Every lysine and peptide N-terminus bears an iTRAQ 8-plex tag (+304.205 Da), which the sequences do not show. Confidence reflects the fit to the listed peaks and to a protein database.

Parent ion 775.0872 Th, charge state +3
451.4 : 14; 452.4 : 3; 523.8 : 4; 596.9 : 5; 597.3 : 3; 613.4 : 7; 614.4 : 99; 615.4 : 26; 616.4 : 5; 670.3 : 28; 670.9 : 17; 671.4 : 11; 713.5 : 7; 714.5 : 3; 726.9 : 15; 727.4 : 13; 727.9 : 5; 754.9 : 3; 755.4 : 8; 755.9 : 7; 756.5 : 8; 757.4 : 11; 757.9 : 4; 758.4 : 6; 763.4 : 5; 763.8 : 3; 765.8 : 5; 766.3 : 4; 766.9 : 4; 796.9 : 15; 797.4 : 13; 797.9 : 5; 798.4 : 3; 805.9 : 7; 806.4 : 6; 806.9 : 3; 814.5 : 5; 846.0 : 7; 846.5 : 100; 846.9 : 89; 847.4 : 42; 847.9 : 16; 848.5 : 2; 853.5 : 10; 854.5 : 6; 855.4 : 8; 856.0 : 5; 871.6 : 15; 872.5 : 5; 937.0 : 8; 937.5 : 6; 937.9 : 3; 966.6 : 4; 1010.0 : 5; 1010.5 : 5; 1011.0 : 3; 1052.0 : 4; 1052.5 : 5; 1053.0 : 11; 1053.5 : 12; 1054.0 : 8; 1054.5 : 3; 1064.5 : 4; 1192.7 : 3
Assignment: EAGGNMSIQFLGTVYK
P(correct): 90%
Modifications: only the fixed ones; Elemental formula: C90[13C]14H167N25[15N]2O30S; Calculated mass: 2322.2503 Da; Cleavages seen: 8 of 15; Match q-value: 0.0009; Protein match: Propionyl-CoA carboxylase alpha chain, mitochondrial (PCCA, P05165); Protein positions: 620-635; Protein's organism: Homo sapiens; Observed mass: 2322.240 Da; Order not shown by the fragments: E1-I8
Fragment assignments:
614.4 → y_2
846.9 → b_14-H2O^2+
670.3 → b_10^2+
615.4 → y_2 isotope
871.6 → y_5
796.9 → b_13-H2O^2+
726.9 → b_11^2+
451.4 → y_1
755.4 → b_12^2+
855.4 → b_14^2+
713.5 → y_3
872.5 → y_5 isotope
814.5 → y_4
1064.5 → b_8
966.6 → y_6-H2O
714.5 → y_3 isotope
452.4 → y_1 isotope
1192.7 → b_9

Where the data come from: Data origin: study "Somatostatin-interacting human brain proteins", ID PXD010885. This sample is of Homo sapiens origin. The sample: material: brain frontal lobe extract; clinical group: non-dementia postmortem; extract: streptavidin affinity capture eluate with biotinylated somatostatin peptide baits; mixed baits: SST28, SST14, SST14Δ7–10 control. Enzyme used for proteolysis: trypsin. Fragmentation: CID; instrument: Orbitrap Fusion ETD. MS2 resolution: low (0.5 m/z tolerance).